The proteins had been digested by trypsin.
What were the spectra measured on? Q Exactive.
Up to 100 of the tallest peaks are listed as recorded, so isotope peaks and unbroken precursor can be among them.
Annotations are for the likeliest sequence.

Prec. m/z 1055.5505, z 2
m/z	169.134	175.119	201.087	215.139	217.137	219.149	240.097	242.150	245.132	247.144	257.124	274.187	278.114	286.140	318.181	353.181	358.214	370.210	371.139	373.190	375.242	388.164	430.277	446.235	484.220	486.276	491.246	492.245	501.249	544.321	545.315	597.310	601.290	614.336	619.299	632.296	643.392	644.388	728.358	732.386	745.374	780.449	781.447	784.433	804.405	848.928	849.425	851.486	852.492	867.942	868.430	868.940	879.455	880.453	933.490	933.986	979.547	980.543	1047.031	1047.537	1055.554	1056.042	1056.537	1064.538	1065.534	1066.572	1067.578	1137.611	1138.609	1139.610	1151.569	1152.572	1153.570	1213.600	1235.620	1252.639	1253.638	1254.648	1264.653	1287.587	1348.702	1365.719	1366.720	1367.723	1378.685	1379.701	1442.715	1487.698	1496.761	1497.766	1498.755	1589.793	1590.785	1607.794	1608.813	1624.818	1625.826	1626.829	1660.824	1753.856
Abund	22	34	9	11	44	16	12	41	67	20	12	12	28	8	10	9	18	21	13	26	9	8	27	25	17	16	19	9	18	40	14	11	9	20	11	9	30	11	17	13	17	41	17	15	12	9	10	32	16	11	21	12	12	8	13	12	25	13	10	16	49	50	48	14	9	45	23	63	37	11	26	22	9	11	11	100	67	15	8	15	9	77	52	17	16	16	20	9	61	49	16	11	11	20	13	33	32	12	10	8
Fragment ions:
175.119,y1
274.187,y2
430.277,y4
544.321,y5
643.392,y6
780.449,y7
851.486,y8
979.547,y9
1066.572,y10
1137.611,y11
1252.639,y12
1365.719,y13
1496.761,y14
1624.818,y15
933.490,y17(2+)
245.132,b2
358.214,b3
486.276,b4
614.336,b5
745.374,b6
1235.620,y12-NH3
1348.702,y13-NH3
1607.794,y15-NH3
804.405,y15-NH3(2+)
867.942,y16-H2O(2+)
868.430,y16-NH3(2+)
597.310,b5-NH3
728.358,b6-NH3
217.137,a2
1055.554,prec(2+)
242.150,internal LQ
257.124,internal QQ
370.210,internal LQQ
373.190,internal MLQ
388.164,internal QQM
501.249,internal MLQQ
781.447,y7 isotope
852.492,y8 isotope
868.940,y16-NH3(2+) isotope
933.986,y17(2+) isotope
980.543,y9 isotope
1067.578,y10 isotope
1138.609,y11 isotope
1139.610,y11 2nd isotope
1253.638,y12 isotope
1254.648,y12 2nd isotope
1366.720,y13 isotope
1367.723,y13 2nd isotope
1497.766,y14 isotope
1625.826,y15 isotope
1626.829,y15 2nd isotope
Best match: LMLQQMIDASQAHVNGVVR
P(correct): 0.99
Mods: none
Formula: C89H152N28O27S2
Calculated mass: 2109.0823 Da
Intensity explained: 67%
Precursor neutral mass: 2109.086 Da
Order not shown by the fragments: L1-M2, G16-V17